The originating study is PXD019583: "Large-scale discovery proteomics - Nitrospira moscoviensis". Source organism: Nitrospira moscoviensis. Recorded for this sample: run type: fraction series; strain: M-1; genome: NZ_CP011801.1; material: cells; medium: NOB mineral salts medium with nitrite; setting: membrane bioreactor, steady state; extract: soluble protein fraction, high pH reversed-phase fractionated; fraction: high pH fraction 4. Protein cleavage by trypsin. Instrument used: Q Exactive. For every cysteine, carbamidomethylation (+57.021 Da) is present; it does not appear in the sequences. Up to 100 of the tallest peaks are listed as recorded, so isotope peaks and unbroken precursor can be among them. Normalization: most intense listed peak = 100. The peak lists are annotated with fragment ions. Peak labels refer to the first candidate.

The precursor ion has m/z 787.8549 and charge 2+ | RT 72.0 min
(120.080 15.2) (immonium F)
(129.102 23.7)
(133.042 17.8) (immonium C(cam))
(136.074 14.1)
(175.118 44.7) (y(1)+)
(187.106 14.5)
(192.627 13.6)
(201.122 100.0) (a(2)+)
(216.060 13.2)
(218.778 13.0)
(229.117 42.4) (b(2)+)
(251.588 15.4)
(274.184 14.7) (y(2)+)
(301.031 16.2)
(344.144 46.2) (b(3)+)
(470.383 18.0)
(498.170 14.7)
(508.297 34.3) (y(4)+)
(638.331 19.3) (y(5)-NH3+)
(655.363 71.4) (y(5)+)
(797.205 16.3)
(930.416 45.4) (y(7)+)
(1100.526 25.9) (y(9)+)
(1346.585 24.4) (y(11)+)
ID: DIDMGLCDFPHVR, very high
Modified residues: only the fixed ones; Calculated mass: 1573.7017 Da; Share of listed intensity explained: 74%; Bond coverage: 8 of 12; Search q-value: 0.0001; Species: Nitrospira moscoviensis; Order not shown by the fragments: D1-I2, G5-L6, C7-D8, P10-H11